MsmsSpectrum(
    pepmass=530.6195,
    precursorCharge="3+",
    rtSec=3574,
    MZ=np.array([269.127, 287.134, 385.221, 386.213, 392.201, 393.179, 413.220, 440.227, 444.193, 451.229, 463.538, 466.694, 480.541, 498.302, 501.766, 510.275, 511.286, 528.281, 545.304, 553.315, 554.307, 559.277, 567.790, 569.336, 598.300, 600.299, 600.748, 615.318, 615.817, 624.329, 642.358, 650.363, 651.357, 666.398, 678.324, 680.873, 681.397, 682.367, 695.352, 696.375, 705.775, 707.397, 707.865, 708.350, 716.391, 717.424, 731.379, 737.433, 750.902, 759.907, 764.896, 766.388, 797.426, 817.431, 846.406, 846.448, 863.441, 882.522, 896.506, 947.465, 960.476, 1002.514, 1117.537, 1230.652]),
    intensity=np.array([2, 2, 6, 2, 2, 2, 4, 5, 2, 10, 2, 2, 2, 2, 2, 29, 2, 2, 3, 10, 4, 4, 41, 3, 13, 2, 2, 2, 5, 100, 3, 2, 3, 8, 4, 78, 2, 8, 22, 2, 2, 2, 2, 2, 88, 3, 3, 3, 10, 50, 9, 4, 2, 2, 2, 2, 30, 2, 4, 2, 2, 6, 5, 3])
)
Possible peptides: {"ASALIDRPAPFFER": 0.99}
Mods: none
Precursor mass error: +0.3 ppm
Backbone bonds with an ion: 11 of 13
From protein: Band 4.1-like protein 1 (EPB41L1, Q9H4G0)
Position in protein: 406-419
Observed mass: 1588.837 Da
Peptide ends: one end was not made by the enzyme
Assigned peaks: y3 451.23; y4 598.30; y5 695.35; y6 766.39; y7 863.44; y8^2 510.28; y9^2 567.79; y10^2 624.33; y11^2 680.87; y12^2 716.39; y13^2 759.91; y2-17 287.13; y5-17 678.32; y7-17 846.41; y8-17 1002.51; y8-17^2 501.77; y9-17 1117.54; y9-17^2 559.28; y10-17^2 615.82; y13-18^2 750.90; int. IDR 385.22; int. PAPF 413.22; int. DRPA 440.23; int. LIDR 498.30

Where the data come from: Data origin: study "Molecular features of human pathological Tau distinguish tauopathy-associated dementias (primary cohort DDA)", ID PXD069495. Sample organism: Homo sapiens. Sample conditions: material: cerebral cortex; clinical group: Alzheimer disease; extract: sarkosyl-insoluble fraction. Proteins were subjected to digestion with trypsin. Tandem mass spectra were obtained on timsTOF Pro.